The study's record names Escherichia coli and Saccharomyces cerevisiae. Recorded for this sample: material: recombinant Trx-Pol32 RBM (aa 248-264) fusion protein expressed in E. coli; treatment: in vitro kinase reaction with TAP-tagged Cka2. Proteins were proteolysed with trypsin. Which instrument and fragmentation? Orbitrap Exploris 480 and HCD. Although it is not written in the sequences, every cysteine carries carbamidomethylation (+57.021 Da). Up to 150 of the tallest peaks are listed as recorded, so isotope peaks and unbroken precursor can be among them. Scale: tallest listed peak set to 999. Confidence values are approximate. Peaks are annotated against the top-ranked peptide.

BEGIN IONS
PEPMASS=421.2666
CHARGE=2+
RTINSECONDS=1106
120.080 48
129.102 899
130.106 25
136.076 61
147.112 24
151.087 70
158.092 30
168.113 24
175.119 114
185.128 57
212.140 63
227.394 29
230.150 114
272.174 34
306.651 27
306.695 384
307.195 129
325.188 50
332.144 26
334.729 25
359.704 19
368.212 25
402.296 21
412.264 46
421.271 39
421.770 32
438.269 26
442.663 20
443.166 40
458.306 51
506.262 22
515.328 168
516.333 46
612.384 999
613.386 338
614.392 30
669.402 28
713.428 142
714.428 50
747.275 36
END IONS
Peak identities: [(129.10, "y1-H2O"), (130.11, "y1-H2O 13C"), (147.11, "y1"), (212.14, "b2-H2O"), (230.15, "b2"), (306.70, "y5++"), (307.20, "y5++ 13C"), (412.26, "y3"), (612.38, "y5"), (613.39, "y5 13C"), (614.39, "y5 13C2"), (713.43, "y6"), (714.43, "y6 13C")]
Candidate: KTISHKK
P(correct): 0.90
Mods: none
Chemical formula: C37H68N12O10
Calculated mass: 840.5181 Da
Intensity explained: 74%
Precursor neutral mass: 840.519 Da